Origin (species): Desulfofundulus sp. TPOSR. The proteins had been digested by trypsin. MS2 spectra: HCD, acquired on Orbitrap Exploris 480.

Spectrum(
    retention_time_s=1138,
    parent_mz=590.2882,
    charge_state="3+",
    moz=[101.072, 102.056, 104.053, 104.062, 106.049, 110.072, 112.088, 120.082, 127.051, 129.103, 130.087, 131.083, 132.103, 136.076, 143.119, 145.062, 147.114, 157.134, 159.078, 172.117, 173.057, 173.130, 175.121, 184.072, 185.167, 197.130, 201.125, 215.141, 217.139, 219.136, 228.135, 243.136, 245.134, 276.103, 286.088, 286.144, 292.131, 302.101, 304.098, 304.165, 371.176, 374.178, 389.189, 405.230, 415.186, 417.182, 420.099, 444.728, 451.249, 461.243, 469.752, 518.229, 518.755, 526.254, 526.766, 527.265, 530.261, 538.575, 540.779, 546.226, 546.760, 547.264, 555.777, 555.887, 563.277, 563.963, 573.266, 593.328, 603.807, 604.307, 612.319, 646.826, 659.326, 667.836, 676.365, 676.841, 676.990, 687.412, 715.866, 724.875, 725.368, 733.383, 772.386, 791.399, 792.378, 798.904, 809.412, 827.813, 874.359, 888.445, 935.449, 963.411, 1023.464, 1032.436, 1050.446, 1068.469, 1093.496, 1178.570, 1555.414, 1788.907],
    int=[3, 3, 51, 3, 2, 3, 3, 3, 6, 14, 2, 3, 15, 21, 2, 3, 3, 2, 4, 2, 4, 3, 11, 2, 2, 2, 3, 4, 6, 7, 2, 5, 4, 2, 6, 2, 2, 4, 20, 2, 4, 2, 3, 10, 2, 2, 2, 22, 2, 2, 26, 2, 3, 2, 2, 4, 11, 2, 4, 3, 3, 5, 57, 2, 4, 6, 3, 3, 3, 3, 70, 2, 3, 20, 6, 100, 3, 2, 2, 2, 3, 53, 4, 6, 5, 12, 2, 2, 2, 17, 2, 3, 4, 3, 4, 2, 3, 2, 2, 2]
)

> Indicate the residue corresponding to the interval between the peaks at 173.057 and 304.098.
The two peaks differ by 131.041; this matches methionine (M), residue mass 131.040.

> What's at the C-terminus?
That is arginine (R).

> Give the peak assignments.
- 101.072: Q immonium
- 102.056: E immonium
- 104.053: M immonium
- 110.072: H immonium
- 112.088: R-NH3 immonium
- 145.062: a2
- 173.057: b2
- 175.121: y1
- 215.141: internal LE-CO
- 217.139: internal ML-CO
- 243.136: internal LE
- 245.134: internal ML
- 276.103: a3
- 286.088: b3-H2O
- 286.144: internal LGD
- 302.101: internal GDE
- 304.098: b3
- 374.178: internal MLE
- 389.189: a4
- 405.230: y7 2+
- 415.186: internal ELGD
- 417.182: b4
- 461.243: y8-NH3 2+
- 469.752: y8 2+
- 518.229: a5
- 518.755: y9-NH3 2+
- 527.265: y9 2+
- 546.226: b5
- 547.264: y10-NH3 2+
- 555.777: y10 2+
- 593.328: y5-NH3
- 603.807: y11-NH3 2+
- 604.307: y11-NH3 2+ M+1
- 612.319: y11 2+
- 667.836: y12-H2O 2+
- 676.841: y12 2+
- 724.875: y13-NH3 2+
- 733.383: y13 2+
- 798.904: y14 2+

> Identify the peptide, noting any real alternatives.
GDMLELGDEAQAAHRR
Confidence in the match: almost certain, 99%

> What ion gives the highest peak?
m/z 676.841: y12 2+, the last 12 residues (ELGDEAQAAHRR), charge 2+.